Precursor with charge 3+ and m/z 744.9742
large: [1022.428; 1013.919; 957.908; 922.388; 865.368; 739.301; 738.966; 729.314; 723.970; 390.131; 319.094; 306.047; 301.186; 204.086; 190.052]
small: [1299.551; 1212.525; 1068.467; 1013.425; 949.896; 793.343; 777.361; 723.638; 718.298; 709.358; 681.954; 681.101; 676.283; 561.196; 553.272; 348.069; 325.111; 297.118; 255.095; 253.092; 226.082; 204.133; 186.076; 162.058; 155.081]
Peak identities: b1 190.052 | y3 301.186 | y21 2+ 1022.428 | y19 2+ 922.388 | b2 319.094 | y18 2+ 865.368 | parent-NH3 3+ 739.301 | y20 2+ 957.908 | b3 390.131 | y15 2+ 729.314 | y21-NH3 2+ 1013.919 | parent-H2O 3+ 738.966 | y21 3+ 681.954 | b2-CH4SO 255.095 | y2 204.133 | parent-CH4SO 3+ 723.638 | y13 1299.551 | y21-H2O 2+ 1013.425 | int. PG 155.081 | int. HD 253.092 | a1 162.058 | y12 1212.525 | y16 2+ 793.343 | b5 561.196 | y5 553.272 | y10 1068.467
Top hit: (+42.01)-M(+15.99)EANGSQGTSGSANDSQHDPGK
ID confidence: firm, 99%
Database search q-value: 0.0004; Residues the ladder does not order: G8-T9, G11-S12, A13-Q17, H18-D19, G21-K22

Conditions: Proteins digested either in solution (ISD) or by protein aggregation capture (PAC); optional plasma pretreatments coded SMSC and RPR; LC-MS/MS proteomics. Digest: trypsin. Peptides were fragmented with HCD.